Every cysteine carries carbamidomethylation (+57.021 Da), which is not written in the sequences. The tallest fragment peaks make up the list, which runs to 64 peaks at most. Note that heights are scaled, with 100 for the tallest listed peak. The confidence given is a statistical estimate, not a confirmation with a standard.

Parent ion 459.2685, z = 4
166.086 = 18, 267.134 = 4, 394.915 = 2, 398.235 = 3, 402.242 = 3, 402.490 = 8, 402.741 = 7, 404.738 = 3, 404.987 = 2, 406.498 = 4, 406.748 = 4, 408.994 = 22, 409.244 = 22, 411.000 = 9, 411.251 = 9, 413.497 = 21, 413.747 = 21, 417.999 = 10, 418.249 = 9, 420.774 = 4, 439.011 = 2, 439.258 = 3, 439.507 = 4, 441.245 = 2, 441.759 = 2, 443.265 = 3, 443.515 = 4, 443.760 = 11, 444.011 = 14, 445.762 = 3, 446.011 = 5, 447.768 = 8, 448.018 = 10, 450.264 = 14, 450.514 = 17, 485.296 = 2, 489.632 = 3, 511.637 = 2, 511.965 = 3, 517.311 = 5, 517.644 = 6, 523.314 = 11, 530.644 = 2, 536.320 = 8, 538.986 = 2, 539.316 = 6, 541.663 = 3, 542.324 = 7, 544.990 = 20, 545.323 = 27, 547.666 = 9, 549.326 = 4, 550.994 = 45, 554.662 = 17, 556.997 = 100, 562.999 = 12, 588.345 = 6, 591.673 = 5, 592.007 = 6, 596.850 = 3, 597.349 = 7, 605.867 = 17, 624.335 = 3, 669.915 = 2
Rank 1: ATKRAALKEQIKQTTF
ID confidence: 99%
Modified residues: none; Elemental formula: C81H140N24O24; Calculated monoisotopic mass: 1833.0472 Da; Precursor mass error: -1.3 ppm; From protein: Small ribosomal subunit protein uS14c (rps14, Q9GGE2); Position in protein: 21-36; Taxon: Chlamydomonas reinhardtii; Neutral mass: 1833.045 Da
Fragment annotation: y1 (166.086), y2 (267.134), y5 (624.335), y13 3+ (511.965), y14 3+ (554.662), y15 3+ (588.345), b8 2+ (420.774), b9 2+ (485.296), b10 2+ (549.326), b11 2+ (605.867), b12 2+ (669.915), b13 3+ (489.632), b14 3+ (523.314), b15 3+ (556.997), b11-NH3 2+ (597.349)

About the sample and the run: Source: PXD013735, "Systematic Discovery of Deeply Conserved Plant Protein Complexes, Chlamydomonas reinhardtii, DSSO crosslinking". The material is from Chlamydomonas reinhardtii. Conditions of this sample: run type: fraction series; strain: UTEX 90; material: whole-cell native extract; treatment: DSSO crosslinking (0.5 mM, 1 hour); extract: size exclusion chromatography fraction of native extract; fraction: SEC fraction 6. Proteins were cut into peptides with chymotrypsin. MS instrument: Orbitrap Fusion Lumos | fragmentation: CID.